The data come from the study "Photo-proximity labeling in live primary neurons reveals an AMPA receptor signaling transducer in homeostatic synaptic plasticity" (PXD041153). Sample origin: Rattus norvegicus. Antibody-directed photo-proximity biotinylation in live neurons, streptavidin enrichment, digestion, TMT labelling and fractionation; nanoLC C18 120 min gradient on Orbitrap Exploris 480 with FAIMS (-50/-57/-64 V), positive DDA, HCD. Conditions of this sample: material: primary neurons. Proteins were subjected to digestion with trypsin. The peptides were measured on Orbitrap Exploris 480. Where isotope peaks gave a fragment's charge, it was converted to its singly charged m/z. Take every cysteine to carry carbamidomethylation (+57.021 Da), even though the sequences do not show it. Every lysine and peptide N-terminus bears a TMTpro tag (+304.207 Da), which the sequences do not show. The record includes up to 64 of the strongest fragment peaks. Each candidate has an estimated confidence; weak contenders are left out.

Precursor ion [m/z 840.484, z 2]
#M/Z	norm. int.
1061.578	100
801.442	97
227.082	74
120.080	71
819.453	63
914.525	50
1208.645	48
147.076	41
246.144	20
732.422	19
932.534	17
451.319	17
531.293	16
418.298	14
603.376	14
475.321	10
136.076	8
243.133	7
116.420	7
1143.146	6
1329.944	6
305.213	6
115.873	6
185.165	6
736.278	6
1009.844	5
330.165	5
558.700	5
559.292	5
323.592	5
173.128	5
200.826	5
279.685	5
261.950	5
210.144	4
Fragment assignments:
  147.076 y1
  246.144 y2
  418.298 b1
  475.321 b2
  603.376 b3
  732.422 b4
  819.453 b5
  932.534 b6
  1061.578 b7
  1208.645 b8
  801.442 b5-H2O
  914.525 b6-H2O
  243.133 int. LE
  330.165 int. ESL
  120.080 imm. F
  305.213 tag ion
Assignment: IGQESLEFILVQ (confident)
Calculated monoisotopic mass: 1678.9466 Da
Explained intensity: 75%
Bonds covered: 10 of 11
From protein: Neural cell adhesion molecule 1 (Ncam1, P13596)
Species: Rattus norvegicus
Neutral mass: 1678.953 Da
Termini: one end was not made by the enzyme